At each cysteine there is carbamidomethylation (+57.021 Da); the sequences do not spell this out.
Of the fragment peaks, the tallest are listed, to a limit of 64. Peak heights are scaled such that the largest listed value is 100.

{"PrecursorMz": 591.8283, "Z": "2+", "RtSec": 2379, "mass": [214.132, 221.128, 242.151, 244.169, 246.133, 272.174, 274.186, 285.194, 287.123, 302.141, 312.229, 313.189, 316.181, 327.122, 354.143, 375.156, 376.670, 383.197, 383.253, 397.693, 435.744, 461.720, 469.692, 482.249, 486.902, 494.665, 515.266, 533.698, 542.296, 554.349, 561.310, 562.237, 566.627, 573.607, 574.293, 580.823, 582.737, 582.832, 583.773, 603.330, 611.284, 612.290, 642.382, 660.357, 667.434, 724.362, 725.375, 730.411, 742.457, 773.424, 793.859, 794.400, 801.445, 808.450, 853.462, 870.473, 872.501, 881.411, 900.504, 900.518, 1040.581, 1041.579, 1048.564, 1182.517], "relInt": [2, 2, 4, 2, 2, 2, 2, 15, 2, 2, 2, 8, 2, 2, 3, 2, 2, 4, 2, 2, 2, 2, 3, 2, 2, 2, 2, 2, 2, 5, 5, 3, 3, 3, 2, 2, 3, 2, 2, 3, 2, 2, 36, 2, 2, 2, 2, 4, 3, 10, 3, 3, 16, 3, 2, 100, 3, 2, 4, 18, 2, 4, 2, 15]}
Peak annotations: 642.382 -> y6, 773.424 -> y7 +M, 870.473 -> y8 +P, 435.744 -> y8^2, 1040.581 -> y10 +GL, 313.189 -> b4, 853.462 -> y8-NH3, 285.194 -> a4, 582.832 -> p-H2O^2, 242.151 -> AGL internal, 611.284 -> PMPGVE internal
Ranking:
1. AAGLPMPGVELK, probability 0.90
Modified residues: none; Molecular formula: C53H91N13O15S; Monoisotopic mass: 1181.6478 Da; Share of listed intensity explained: 51%; Protein: 3-methylmercaptopropionyl-CoA ligase (CCNA_01017, A0A0H3C6Y6); Residues: 345-356; Neutral mass: 1181.642 Da; Residues the ladder does not order: G3-L4, P7-K12

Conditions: The sample comes from Caulobacter vibrioides NA1000. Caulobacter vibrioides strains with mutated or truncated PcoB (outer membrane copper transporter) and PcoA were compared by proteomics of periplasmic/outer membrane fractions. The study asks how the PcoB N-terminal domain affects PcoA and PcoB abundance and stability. The protease used was trypsin. Mass spectrometer used: timsTOF Pro.